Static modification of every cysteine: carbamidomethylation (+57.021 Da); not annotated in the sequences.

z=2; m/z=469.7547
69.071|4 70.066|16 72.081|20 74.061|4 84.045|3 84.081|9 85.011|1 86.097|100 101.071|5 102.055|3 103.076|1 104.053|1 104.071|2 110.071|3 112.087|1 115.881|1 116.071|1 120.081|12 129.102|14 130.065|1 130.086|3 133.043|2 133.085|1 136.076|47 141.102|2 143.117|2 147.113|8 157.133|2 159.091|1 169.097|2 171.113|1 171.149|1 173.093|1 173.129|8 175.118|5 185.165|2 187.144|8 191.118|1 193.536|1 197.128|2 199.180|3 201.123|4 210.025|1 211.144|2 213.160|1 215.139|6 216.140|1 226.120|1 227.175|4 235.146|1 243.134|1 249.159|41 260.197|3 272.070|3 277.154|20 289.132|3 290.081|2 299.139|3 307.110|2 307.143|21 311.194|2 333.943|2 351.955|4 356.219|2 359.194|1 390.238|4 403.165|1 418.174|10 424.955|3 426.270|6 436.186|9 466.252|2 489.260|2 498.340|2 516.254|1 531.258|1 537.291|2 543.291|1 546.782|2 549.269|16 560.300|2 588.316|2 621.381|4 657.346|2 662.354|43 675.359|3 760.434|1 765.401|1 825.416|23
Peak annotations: 147.113 (y1 +K), 307.143 (y2 +C), 436.186 (y3 +E), 549.269 (y4 +L), 662.354 (y5 +L), 825.416 (y6 +Y), 277.154 (b2 +IY), 390.238 (b3 +L), 129.102 (y1-18), 130.086 (y1-17), 289.132 (y2-18), 418.174 (y3-18), 531.258 (y4-18), 249.159 (a2), 199.180 (int LL-28), 215.139 (int LE-28), 227.175 (int LL), 243.134 (int LE), 272.070 (int EC-18), 290.081 (int EC), 356.219 (int LLE), 403.165 (int LEC), 84.045 (imm. E-18), 84.081 (imm. K-17), 86.097 (imm. L/I), 102.055 (imm. E), 133.043 (imm. C(cam)), 136.076 (imm. Y), 216.140 (int LE-28 isotope)
Proposed peptide: IYLLECK
Chance of being right: 99%
Runners-up: none found
Mods: only the fixed ones; Elemental formula: C43H71N9O12S; Monoisotopic mass: 937.4943 Da; Matched intensity: 69%; Cleavages seen: 6 of 6; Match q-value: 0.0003; Precursor neutral mass: 937.495 Da

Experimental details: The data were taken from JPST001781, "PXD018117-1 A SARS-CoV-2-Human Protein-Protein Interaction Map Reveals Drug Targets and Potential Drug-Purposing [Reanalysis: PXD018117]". The proteins had been digested by trypsin. The measurements were made on Q Exactive Plus.